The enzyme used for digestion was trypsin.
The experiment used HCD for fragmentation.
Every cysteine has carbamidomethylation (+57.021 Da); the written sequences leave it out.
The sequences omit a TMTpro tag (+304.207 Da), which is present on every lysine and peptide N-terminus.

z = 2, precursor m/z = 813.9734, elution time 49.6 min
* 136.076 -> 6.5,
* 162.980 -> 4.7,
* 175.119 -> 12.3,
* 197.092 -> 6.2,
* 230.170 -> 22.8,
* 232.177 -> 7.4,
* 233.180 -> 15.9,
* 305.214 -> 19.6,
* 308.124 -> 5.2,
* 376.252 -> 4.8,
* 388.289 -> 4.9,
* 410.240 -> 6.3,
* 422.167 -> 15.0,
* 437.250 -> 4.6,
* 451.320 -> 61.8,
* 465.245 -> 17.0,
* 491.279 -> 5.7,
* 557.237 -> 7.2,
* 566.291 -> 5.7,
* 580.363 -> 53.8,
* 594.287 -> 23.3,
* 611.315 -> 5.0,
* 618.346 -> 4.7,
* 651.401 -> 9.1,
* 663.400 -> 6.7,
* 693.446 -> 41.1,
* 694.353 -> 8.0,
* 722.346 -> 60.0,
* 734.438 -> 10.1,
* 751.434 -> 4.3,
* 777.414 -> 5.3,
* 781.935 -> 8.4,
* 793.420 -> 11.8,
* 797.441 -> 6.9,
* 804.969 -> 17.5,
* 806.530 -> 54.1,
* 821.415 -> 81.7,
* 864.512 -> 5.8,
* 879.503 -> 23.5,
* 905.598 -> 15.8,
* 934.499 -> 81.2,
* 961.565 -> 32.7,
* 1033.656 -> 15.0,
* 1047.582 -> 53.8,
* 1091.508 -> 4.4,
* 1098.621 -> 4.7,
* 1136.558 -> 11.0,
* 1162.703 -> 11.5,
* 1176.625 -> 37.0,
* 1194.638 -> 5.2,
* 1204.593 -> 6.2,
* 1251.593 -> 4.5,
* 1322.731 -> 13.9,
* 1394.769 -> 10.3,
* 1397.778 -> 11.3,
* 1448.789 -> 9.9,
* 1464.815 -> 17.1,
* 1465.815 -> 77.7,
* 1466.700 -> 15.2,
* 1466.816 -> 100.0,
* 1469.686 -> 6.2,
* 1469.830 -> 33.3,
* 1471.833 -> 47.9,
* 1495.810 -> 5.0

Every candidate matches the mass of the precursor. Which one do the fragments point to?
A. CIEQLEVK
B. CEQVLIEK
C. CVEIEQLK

B: CEQVLIEK. Match counts for b and y ions: 4 for A, 14 for B and 4 for C.

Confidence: almost certain
Fragment assignments: 305.214 is intact tag; 437.250 is a1; 451.320 is y1; 465.245 is b1; 566.291 is a2; 580.363 is y2; 594.287 is b2; 693.446 is y3; 694.353 is a3; 722.346 is b3; 793.420 is a4; 804.969 is p-H2O 2+; 806.530 is y4; 821.415 is b4; 905.598 is y5; 934.499 is b5; 1033.656 is y6; 1047.582 is b6; 1162.703 is y7; 1176.625 is b7